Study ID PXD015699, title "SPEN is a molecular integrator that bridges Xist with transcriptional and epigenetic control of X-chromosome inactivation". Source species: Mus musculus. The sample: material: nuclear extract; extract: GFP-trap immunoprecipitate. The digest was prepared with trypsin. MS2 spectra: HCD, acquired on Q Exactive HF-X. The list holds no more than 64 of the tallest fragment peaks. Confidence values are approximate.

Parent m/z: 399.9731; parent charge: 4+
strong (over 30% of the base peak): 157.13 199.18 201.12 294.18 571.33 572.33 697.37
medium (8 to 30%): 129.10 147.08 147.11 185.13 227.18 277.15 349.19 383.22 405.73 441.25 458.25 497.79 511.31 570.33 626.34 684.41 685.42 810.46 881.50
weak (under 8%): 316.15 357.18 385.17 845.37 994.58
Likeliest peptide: DISSSLIALADKHAR, probability 0.99
Modified residues: none | Chemical formula: C68H117N21O23 | Theoretical neutral mass: 1595.8631 Da | Mass error: +0.1 ppm | Matched intensity: 38% | Bonds covered: 8 of 14 | Protein match: Metastasis-associated protein MTA1 isoform 11 (Mta1, M1VHG6) | Position in protein: 50-64 | Protein's organism: Mus musculus | Precursor neutral mass: 1595.863 Da | Order not fixed by the main ion series: D1-S3, S4-L6, H13-R15
Peak assignments:
383.22: y3 +HAR
511.31: y4 +K
626.34: y5 +D
697.37: y6 +A
349.19: y6²⁺
810.46: y7 +L
405.73: y7²⁺
881.50: y8 +A
441.25: y8²⁺
994.58: y9 +I
497.79: y9²⁺
316.15: b3 +DIS
385.17: b4-H2O
201.12: a2